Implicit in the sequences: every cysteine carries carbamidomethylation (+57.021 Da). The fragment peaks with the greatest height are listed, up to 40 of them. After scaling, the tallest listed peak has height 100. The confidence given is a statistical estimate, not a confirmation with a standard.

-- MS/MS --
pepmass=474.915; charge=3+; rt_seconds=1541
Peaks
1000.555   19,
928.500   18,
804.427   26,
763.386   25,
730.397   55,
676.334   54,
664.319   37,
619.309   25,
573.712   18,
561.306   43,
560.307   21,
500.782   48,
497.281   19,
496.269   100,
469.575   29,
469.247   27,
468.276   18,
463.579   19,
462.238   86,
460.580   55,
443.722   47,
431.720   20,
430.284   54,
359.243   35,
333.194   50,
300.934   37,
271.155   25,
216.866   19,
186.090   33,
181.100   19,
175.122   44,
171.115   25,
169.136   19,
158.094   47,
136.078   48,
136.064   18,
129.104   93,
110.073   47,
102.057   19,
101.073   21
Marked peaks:
102.057 imm E
110.073 imm H
158.094 y1-NH3
175.122 y1
333.194 y3
431.720 b8++
462.238 y4
500.782 y9++
560.307 y10-H2O++
561.306 y5
619.309 b6
676.334 y6
804.427 y7
1000.555 y9
Suggested sequence: (+43.01)-GANHPVKDVETGR
Posterior probability: 85%
Other contenders: -
Molecular formula: C58H95N21O21 | Theoretical neutral mass: 1421.7011 Da | Bonds covered: 7 of 12 | Source protein: Carbamoyl phosphate synthase small chain (pyrAA, A0A1D2JX70) | Residues: 270-282 | Protein's organism: Brochothrix thermosphacta | Precursor neutral mass: 1421.723 Da | Order not shown by the fragments: G1-H4, P5-V6, T11-G12

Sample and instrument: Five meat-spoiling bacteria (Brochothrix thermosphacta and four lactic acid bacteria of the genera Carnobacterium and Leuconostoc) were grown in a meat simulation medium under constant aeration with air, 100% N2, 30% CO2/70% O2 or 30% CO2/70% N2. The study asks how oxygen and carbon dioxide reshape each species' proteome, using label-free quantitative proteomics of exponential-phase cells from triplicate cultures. Sample details: material: bacterial cells; medium: meat simulation medium; time: exponential growth phase. The digesting enzyme was trypsin. The fragmentation method was HCD, and the measurements were made on Q Exactive HF-X.